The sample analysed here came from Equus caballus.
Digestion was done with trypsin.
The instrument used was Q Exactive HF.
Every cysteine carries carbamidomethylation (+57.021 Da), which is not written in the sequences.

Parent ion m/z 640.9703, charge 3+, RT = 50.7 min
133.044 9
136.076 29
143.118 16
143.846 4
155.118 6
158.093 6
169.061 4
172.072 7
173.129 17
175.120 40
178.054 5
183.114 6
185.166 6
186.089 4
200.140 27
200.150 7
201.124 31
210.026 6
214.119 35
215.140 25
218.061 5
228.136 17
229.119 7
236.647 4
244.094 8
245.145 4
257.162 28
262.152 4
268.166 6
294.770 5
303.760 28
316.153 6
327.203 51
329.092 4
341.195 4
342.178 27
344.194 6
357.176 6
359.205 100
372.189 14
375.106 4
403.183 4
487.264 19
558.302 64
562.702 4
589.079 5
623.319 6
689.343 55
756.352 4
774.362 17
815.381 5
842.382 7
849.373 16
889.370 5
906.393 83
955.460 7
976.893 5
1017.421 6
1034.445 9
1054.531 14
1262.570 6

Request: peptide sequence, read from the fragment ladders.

The precursor is at m/z 640.9703, its charge is 3+, and its neutral mass is 1919.889 Da.

y series, read from the C-terminus, starting from water plus a proton (19.018):
y1 175.120: +156.102 = R
y2 262.152: +87.032 = S
y3 359.205: +97.053 = P
y4 487.264: +128.059 = Q
y5 558.302: +71.038 = A
y6 689.343: +131.041 = M
y7 849.373: +160.030 = C(+57.02)
y8 906.393: +57.020 = G
y9 1034.445: +128.052 = Q
y11 1262.570: +228.125 = a gap that may be D + L/I, or E + V (this step gives no order)
From the last y ion to the whole peptide (MH+): 658.33 = unidentified residues

Start at 1.007 (a proton) and follow the b series from the N-terminus:
b ion 172.072: +171.065 = a gap that may be G + N (this step gives no order)
b ion 372.189: +200.117 = a gap that may be L/I + S, or T + V (this step gives no order)
b ion 774.362: +402.173 = unidentified residues

Between the cleavages of b 372.189 and y 1262.570, by the precursor mass: 287.14 = a gap that may be M + R, or T + W (this step gives no order)
Between the cleavages of b 774.362 and y 1262.570, by the precursor mass: 115.03 = D
Between the cleavages of b 774.362 and y 1034.445, by the precursor mass: 113.10 = L/I

What the steps support is [171.065 Da][200.117 Da][287.14 Da]DLQGCMAQPSR; they leave the rest open. L is written for L/I.

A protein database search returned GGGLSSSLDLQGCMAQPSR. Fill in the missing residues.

- GGG: calculated 171.064, observed 171.065
- LS: calculated 200.116, observed 200.117
- SSL: calculated 287.148, observed 287.14
The whole peptide comes to 1919.883 Da, against 1919.889 measured.

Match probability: 99%
Annotation: 359.21 = y3 | 906.39 = y8 | 558.30 = y5 | 689.34 = y6 | 175.12 = y1 | 201.12 = internal LS | 342.18 = y3-NH3 | 487.26 = y4 | 228.14 = internal GGL | 774.36 = b9 | 173.13 = internal LS-CO | 849.37 = y7 | 372.19 = b5 | 133.04 = imm. C(cam) | 1034.45 = y9 | 229.12 = internal LD | 172.07 = b3 | 1262.57 = y11 | 344.19 = a5 | 158.09 = y1-NH3 | 183.11 = internal LS-H2O | 316.15 = internal SLD | 357.18 = internal DLQ | 1017.42 = y9-NH3 | 218.06 = internal GC | 889.37 = y8-NH3 | 756.35 = b9-H2O | 403.18 = internal SSLD | 186.09 = internal QG | 341.20 = y3-H2O | 262.15 = y2